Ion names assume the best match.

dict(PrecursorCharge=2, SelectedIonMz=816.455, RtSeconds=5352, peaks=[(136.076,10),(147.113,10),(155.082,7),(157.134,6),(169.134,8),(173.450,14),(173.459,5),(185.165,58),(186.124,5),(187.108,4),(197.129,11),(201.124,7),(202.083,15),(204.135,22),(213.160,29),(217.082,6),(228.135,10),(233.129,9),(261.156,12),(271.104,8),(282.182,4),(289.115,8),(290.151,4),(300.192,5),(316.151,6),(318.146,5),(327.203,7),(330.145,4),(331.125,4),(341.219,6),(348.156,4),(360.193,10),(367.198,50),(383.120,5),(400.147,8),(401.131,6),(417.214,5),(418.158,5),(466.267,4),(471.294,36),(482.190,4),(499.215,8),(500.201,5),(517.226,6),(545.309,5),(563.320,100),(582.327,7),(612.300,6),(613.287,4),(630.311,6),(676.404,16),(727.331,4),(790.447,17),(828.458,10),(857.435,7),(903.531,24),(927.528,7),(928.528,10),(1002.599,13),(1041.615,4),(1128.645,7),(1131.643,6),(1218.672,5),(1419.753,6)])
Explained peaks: 563.32 y5, 185.17 a2, 367.20 y3, 213.16 b2, 903.53 y8, 204.14 y2, 790.45 y7, 676.40 y6, 202.08 int(SN), 1002.60 y9, 197.13 int(PV), 360.19 int(PVY), 136.08 immonium Y, 228.14 int(LN), 147.11 y1, 289.12 int(SNS), 169.13 int(PV-CO), 271.10 int(SNS-H2O), 327.20 int(VLN), 1131.64 y10, 630.31 b6, 1419.75 y13, 217.08 int(SE), 341.22 int(LNL), 316.15 int(SEV), 612.30 b6-H2O, 418.16 int(SNSE), 1218.67 y11, 417.21 int(PVYG), 300.19 b3, 186.12 y2-H2O, 187.11 y2-NH3, 466.27 y4, 613.29 b6-NH3, 331.13 int(NSE), 282.18 b3-H2O
Candidates:
#1 IVSNSEVLNLPVYGK - high
Modifications: none; Elemental formula: C74H122N18O23; Calculated monoisotopic mass: 1630.8930 Da; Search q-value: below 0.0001; Protein match: Peptidase S24-like protein (HMPREF0397_0467, D5RB82); Location: 82-96; Taxon: Fusobacterium nucleatum; Neutral mass: 1630.895 Da; Residues the ladder does not order: I1-V2

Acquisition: The biological material was derived from Fusobacterium nucleatum subsp. nucleatum ATCC 23726. The sample: strain: ATCC 23726; material: cells; genome: NZ_CP028109.1. Peptides were produced with trypsin as the protease. Instrument and fragmentation method: Orbitrap Fusion, HCD.